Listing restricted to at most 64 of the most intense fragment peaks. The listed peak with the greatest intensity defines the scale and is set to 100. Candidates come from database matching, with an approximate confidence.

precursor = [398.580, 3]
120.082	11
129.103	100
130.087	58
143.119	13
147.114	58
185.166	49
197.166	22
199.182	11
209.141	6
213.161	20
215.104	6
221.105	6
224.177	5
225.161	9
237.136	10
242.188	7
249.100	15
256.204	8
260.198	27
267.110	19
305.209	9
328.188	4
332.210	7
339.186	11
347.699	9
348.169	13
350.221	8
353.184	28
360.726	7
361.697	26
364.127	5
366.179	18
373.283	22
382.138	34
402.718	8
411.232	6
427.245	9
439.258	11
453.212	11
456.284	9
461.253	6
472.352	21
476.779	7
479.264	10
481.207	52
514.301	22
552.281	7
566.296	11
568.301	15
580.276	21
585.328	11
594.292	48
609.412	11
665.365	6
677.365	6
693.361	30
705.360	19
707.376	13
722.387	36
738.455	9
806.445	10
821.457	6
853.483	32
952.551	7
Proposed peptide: KLVDEHVLIK (prob. 99%)
Explained intensity: 74%
Protein: Hemerythrin HHE cation binding domain protein (KsCSTR_40340, Q1Q7N9)
Residues: 95-104
Organism: Kuenenia stuttgartiensis
Order not shown by the fragments: K1-L2
Fragment assignments: 129.10 = y1-H2O; 130.09 = y1-NH3; 147.11 = y1; 185.17 = LV-CO internal; 209.14 = HV-CO internal; 213.16 = LV internal; 215.10 = VD internal; 224.18 = b2-H2O; 225.16 = b2-NH3; 237.14 = HV internal; 242.19 = b2; 249.10 = EH-H2O internal; 260.20 = y2; 267.11 = EH internal; 305.21 = y5^2+; 328.19 = LVD internal; 348.17 = EHV-H2O internal; 350.22 = HVL internal; 353.18 = b6-NH3^2+; 360.73 = y6-H2O^2+; 361.70 = b6^2+; 364.13 = DEH-H2O internal; 366.18 = EHV internal; 373.28 = y3; 382.14 = DEH internal; 402.72 = b7-NH3^2+; 411.23 = b7^2+; 427.25 = y7^2+; 439.26 = b4-NH3; 456.28 = b4; 472.35 = y4; 476.78 = y8^2+; 479.26 = EHVL internal; 481.21 = VDEH internal; 568.30 = b5-NH3; 585.33 = b5; 609.41 = y5; 705.36 = b6-NH3; 722.39 = b6; 738.46 = y6; 821.46 = b7; 853.48 = y7; 952.55 = y8

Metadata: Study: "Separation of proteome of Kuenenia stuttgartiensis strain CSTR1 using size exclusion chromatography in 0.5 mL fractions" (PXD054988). Derived from Candidatus Kuenenia stuttgartensis. Recorded for this sample: run type: fraction series; strain: CSTR1; material: cell extract; extract: size exclusion fraction F18 (0.5 mL); fraction: F18. Enzyme used for proteolysis: trypsin. Peptides were fragmented with HCD and the spectra were recorded on Orbitrap Fusion.